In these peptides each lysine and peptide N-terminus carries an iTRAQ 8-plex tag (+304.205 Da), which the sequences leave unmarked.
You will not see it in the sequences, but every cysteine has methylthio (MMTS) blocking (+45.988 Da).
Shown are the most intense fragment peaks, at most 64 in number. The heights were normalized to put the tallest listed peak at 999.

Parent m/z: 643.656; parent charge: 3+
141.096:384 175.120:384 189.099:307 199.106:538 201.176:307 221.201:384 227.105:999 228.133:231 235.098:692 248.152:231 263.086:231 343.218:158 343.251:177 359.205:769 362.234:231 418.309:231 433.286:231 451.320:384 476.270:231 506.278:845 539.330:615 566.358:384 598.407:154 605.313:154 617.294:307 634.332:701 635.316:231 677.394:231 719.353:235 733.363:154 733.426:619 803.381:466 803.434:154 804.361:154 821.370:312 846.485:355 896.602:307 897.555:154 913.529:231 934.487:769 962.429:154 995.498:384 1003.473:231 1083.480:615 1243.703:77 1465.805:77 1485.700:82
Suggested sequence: QEDGSLCLVQFPSR
Probability correct: 0.90
Backbone bonds with an ion: 6 of 13 | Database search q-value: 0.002 | Order not fixed by the main ion series: Q1-L6, L8-V9, P12-S13
Matched peaks: 175.12 (y1+); 359.21 (y3+); 506.28 (y4+); 634.33 (y5+); 803.38 (b5-H2O+); 804.36 (b5-NH3+); 846.49 (y7+); 934.49 (b6+); 995.50 (y8+); 1083.48 (b7+)

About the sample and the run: The biological material was derived from Homo sapiens. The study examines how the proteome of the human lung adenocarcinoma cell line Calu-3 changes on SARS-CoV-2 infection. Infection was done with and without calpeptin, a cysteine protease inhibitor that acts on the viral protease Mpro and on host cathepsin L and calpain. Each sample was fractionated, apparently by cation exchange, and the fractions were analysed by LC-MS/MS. Experimental condition: strain: Calu-3; material: cells. Proteins were cut into peptides with trypsin. Run on TripleTOF 5600.